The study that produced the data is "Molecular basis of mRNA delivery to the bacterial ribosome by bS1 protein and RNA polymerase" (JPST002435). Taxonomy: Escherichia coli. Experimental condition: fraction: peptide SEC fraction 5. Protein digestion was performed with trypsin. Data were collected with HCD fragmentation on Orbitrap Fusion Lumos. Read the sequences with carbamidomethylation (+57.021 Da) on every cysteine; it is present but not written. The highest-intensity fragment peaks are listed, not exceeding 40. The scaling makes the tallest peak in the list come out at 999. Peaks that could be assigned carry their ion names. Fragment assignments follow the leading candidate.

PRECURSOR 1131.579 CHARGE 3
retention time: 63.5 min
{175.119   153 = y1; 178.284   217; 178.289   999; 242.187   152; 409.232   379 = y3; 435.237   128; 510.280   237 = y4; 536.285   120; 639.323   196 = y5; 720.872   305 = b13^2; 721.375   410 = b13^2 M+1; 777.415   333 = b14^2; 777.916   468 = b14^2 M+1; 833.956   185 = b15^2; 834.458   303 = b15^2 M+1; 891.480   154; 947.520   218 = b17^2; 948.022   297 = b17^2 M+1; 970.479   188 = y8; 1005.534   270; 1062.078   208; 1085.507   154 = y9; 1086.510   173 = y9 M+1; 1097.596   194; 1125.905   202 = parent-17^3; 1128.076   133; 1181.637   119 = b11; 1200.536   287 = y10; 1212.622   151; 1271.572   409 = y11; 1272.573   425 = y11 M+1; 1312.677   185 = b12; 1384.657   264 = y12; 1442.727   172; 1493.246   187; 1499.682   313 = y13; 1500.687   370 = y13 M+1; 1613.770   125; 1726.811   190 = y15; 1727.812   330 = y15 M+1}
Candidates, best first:
1. KSLIAGHMTEIMQLLNLDLADDSLMETPHR, probability 99%
Mods: none; Chemical formula: C145H242N40O47S3; Monoisotopic mass: 3391.6938 Da; Protein: GTP cyclohydrolase 1 (folE, P0A6T7); Position in protein: 37-66; Precursor neutral mass: 3391.715 Da; Residues the ladder does not order: K1-I11, N16-L17, S23-M25, P28-H29